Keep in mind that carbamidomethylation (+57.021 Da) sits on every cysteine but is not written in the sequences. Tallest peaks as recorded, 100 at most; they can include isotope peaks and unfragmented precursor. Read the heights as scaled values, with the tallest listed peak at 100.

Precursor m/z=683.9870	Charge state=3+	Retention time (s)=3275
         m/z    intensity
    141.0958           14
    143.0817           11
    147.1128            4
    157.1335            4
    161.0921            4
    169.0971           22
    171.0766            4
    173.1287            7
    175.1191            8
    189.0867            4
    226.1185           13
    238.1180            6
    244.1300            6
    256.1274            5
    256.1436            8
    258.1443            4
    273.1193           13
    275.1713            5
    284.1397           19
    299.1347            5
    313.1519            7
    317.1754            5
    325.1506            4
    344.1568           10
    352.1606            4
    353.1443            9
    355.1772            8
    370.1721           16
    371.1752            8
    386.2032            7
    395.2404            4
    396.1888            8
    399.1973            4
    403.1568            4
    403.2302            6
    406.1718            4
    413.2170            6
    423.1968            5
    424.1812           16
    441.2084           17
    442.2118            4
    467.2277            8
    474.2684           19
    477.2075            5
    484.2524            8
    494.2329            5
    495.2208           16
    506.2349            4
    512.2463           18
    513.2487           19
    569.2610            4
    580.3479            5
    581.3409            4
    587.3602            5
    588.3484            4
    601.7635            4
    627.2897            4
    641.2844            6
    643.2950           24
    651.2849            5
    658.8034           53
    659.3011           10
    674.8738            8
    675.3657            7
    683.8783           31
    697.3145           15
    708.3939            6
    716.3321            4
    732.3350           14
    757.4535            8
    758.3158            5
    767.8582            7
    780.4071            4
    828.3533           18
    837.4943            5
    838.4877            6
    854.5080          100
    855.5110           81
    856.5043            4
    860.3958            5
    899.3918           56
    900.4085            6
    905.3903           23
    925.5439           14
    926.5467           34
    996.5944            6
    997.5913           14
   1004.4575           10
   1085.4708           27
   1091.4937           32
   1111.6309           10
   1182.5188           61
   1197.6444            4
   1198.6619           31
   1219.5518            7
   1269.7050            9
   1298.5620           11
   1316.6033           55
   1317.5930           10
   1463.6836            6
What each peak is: y1 +R = 175.12; y3 +W(ox)E = 506.23; y4 +H = 643.30; y5 +D = 758.32; y6 +F = 905.39; y7 +V = 1004.46; y8 +S = 1091.49; y9 +Q = 1219.55; y10 +P = 1316.60; y10(2+) = 658.80; y11 +F = 1463.68; y11(2+) = 732.34; y12(2+) +A = 767.86; y14(2+) +GQ = 860.40; b2 +AA = 143.08; b3 +T = 244.13; y9-NH3(2+) = 601.76; b3-H2O = 226.12; b4-H2O = 313.15; b5-H2O = 370.17; b7-H2O = 569.26; b8-H2O = 716.33; SGQ internal = 273.12; SGQA internal = 344.16; b5-H2O+i = 371.18; y10(2+)+i = 659.30
Peptide call: AATSGQAFPQSVFDHW(ox)ER
How sure: moderate
Precursor neutral mass: 2048.939 Da

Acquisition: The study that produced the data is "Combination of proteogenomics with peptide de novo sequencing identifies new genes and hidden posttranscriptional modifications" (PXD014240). The sample comes from Sordaria macrospora. The sample: strain: R19027 (wild type); genotype: wild type; genome: PRJNA391581; material: mycelium; time: 7 days; medium: BMM liquid medium; method: trypsin digestion, pH 8. The peptides come from proteins digested with trypsin.